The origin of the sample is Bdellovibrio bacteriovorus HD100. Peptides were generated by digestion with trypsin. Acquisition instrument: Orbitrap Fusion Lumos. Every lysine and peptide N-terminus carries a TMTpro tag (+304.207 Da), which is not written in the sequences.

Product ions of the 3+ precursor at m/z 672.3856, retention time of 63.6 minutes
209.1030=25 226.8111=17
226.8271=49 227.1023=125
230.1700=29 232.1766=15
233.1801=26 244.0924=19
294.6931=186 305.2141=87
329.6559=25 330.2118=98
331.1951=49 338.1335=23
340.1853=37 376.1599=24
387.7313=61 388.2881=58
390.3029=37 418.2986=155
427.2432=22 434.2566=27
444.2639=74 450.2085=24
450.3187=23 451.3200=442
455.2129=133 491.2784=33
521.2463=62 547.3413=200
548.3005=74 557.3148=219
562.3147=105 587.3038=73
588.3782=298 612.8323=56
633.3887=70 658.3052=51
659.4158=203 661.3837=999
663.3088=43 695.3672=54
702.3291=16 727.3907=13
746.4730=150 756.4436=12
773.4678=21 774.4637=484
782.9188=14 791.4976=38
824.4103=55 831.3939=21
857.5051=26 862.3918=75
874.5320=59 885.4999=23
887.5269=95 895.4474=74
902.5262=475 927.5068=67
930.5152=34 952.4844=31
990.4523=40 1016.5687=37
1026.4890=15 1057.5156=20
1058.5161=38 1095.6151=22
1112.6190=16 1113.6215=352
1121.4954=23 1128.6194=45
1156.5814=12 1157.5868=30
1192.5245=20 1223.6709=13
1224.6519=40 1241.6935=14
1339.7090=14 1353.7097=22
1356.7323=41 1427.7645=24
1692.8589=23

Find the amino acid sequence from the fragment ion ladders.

With m/z 672.3856 and charge 3+, the precursor has a neutral mass of 2014.135 Da.

Beginning at water plus a proton (19.018), read the y ions from the C-terminus:
y1 451.3200: +432.3022 = K(+304.21)
y2 588.3782: +137.0582 = H
y3 659.4158: +71.0376 = A
y5 887.5269: +228.1111 = perhaps D + L/I, or E + V, or M + P (order unknown)
y6 1016.5687: +129.0418 = E
y7 1113.6215: +97.0528 = P
Whole peptide (MH+) minus the last y ion: 901.52 = residues left unassigned

With a proton (1.007) as the starting point, the b ladder from the N-terminus reads:
b1 418.2986: +417.2913 = L/I with the terminal +304.21
b2 547.3413: +129.0427 = E
b3 661.3837: +114.0424 = N
b4 774.4637: +113.0800 = L/I
b5 902.5262: +128.0625 = Q
b7 1128.6194: +226.0932 = perhaps E + P (order unknown)
b9 1356.7323: +228.1129 = perhaps D + L/I, or E + V, or M + P (order unknown)
b10 1427.7645: +71.0322 = A
Mass difference, last b ion to MH+ minus H2O: 569.37 = perhaps H + K(+304.21) (order unknown)

From these steps alone: LENLQPE<228.1129>AHK. Any L could be I.

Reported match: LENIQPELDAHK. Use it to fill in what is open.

- LD: calculated 228.111, observed 228.1129
The whole peptide comes to 2014.134 Da, against 2014.135 measured.

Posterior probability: 0.99
Marked peaks:
209.1030  internal AH
227.1023  internal PE
244.0924  internal EN
294.6931  y2 2+
305.2141  whole tag
330.2118  y3 2+
340.1853  internal PEL
390.3029  a1
418.2986  b1
444.2639  y5 2+
451.3200  y1
455.2129  internal PELD
547.3413  b2
557.3148  y7 2+
588.3782  y2
612.8323  y8-NH3 2+
633.3887  a3
659.4158  y3
661.3837  b3
663.3088  internal PELDAH
746.4730  a4
774.4637  b4
782.9188  b11 2+
874.5320  a5
885.4999  b5-NH3
887.5269  y5
902.5262  b5
1016.5687  y6
1095.6151  y7-H2O
1113.6215  y7
1128.6194  b7
1223.6709  y8-H2O
1224.6519  y8-NH3
1339.7090  b9-NH3
1356.7323  b9
1427.7645  b10